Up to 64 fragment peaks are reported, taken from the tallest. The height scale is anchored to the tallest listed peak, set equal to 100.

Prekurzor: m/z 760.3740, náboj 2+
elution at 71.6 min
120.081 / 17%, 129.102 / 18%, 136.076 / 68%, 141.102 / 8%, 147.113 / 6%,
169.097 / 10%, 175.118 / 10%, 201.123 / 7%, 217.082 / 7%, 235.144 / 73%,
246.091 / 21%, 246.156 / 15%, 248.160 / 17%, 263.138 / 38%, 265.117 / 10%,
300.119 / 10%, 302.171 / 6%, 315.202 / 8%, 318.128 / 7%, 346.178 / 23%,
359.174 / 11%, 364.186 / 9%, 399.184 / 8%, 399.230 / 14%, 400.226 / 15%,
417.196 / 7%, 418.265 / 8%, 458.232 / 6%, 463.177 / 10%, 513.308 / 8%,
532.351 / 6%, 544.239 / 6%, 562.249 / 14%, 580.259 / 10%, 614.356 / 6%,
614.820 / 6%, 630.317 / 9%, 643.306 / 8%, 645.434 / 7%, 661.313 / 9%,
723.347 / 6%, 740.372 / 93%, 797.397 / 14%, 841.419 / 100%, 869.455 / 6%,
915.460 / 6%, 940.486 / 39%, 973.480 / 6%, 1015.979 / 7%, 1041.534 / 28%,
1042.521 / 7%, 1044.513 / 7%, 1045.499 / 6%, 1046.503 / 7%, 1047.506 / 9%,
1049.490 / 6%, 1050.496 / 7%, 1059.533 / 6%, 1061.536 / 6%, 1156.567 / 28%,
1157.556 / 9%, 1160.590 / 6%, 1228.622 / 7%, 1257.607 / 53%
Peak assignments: 175.118 = y1; 740.372 = y6; 841.419 = y7; 940.486 = y8; 1041.534 = y9; 1156.567 = y10; 1257.607 = y11; 263.138 = b2; 364.186 = b3; 580.259 = b5; 723.347 = y6-NH3; 346.178 = b3-H2O; 562.249 = b5-H2O; 661.313 = b6-H2O; 235.144 = a2; 201.123 = internal TV; 217.082 = internal TD; 265.117 = internal YT; 300.119 = internal TDT-H2O; 302.171 = internal TVT; 318.128 = internal TDT; 417.196 = internal TDTV; 120.081 = immonium F; 136.076 = immonium Y
ID: VYTDTVTPYGTFR
Estimated confidence: 99%
Other contenders: none
Modifications: none | Mass error: -1.3 ppm | Backbone bonds with an ion: 7 of 12 | Source protein: Hydroxamate siderophore receptor FhuE (fhuE, P16869) | Position in protein: 658-670 | Protein's organism: Escherichia coli | Measured neutral mass: 1518.733 Da | Order taken from the database: V1-Y2, P8-F12

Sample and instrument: The sample originates from Escherichia coli. Sample conditions: strain: K-12; material: cell pellet; medium: M9 minimal medium with glucose. Peptides were produced with trypsin as the protease. The spectra come from Q Exactive Plus, and fragmentation was by HCD.